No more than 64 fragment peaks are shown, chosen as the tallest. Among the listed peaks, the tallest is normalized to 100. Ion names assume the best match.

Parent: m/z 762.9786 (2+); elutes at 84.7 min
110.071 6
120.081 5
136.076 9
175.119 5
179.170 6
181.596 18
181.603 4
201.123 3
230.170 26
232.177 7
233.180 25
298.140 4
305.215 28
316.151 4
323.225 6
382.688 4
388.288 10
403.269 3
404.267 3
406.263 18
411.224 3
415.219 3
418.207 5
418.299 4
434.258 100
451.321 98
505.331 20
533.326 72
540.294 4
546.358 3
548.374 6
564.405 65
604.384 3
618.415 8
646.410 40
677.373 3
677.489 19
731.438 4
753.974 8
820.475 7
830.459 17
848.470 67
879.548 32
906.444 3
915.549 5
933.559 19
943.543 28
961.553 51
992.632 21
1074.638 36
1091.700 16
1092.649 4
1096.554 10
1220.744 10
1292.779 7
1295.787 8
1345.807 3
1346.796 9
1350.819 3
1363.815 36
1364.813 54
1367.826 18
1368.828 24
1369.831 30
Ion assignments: 201.123 is int SI; 298.140 is int IDS-H2O; 305.215 is intact tag; 316.151 is int IDS; 406.263 is a1+; 415.219 is int VIDS; 434.258 is b1+; 451.321 is y1+; 505.331 is a2+; 533.326 is b2+; 546.358 is y7++; 564.405 is y2+; 618.415 is a3+; 646.410 is b3+; 677.489 is y3+; 753.974 is p-H2O++; 820.475 is a5+; 830.459 is b5-H2O+; 848.470 is b5+; 879.548 is y5+; 933.559 is a6+; 943.543 is b6-H2O+; 961.553 is b6+; 992.632 is y6+; 1074.638 is b7+; 1091.700 is y7+
Candidates: {"[+304.2071]-EVIDSIIK[+304.2071]": "confident, 98%"}
Modified residues: a TMTpro tag on the N-terminus and a TMTpro tag on K8 | Monoisotopic mass: 1523.9420 Da | Precursor error: +0.4 ppm | Share of listed intensity explained: 67% | Bonds covered: 6 of 7 | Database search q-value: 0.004 | From protein: Histidine ammonia-lyase (Hal, P35492) | Order taken from the database: D4-S5

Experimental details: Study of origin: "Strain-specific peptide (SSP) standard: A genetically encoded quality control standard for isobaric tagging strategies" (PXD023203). The sample was sourced from Mus musculus. Conditions of this sample: material: liver; mixed channels: liver from 8 mouse strains (129S1/SvImJ, A/J, C57BL/6J, CAST/EiJ, NOD/ShiLtJ, NZO/HlLtJ, PWK/PhJ, WSB/EiJ). The protease here was trypsin. Acquisition details: instrument Orbitrap Eclipse, fragmentation HCD.